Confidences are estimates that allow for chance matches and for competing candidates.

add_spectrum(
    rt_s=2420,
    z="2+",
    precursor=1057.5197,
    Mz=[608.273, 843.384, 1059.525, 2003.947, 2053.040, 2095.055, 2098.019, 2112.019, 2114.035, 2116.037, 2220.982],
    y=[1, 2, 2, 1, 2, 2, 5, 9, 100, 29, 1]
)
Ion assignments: {"843.384": "b7", "2114.035": "prec"}
Match: NNEKEEVISDIAFVEYSK 60%
Neutral mass: 2113.025 Da

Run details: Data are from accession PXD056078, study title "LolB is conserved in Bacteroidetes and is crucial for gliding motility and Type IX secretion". The sample analysed here came from Flavobacterium johnsoniae. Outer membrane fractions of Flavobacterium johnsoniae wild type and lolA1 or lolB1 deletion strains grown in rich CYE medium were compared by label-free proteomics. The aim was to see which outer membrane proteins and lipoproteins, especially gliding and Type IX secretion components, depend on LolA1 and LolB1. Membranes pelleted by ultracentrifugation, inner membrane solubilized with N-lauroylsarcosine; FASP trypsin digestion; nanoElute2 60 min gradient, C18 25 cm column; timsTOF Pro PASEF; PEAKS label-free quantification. Digestion of the proteins employed trypsin. The spectra were recorded on timsTOF Pro.